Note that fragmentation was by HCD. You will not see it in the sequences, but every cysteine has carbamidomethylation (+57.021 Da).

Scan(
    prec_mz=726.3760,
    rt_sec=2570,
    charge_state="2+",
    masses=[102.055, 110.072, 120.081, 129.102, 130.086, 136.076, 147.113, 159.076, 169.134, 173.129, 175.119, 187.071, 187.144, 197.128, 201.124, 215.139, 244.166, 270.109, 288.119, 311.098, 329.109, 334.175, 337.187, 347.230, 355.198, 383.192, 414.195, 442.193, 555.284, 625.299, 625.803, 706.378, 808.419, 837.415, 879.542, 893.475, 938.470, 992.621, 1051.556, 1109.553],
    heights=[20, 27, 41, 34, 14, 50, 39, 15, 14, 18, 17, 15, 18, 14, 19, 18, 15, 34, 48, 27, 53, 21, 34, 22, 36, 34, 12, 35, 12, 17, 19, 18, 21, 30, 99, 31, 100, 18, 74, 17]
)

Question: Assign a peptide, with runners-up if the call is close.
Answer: EGTILTMDMLTVK (99%)

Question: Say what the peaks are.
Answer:
a1	102.055
y1-H2O	129.102
y1-NH3	130.086
y1	147.113
a2	159.076
b2	187.071
b3-H2O	270.109
b3	288.119
y3	347.230
b4-H2O	383.192
y6	706.378
y7	837.415
y8	938.470
y9	1051.556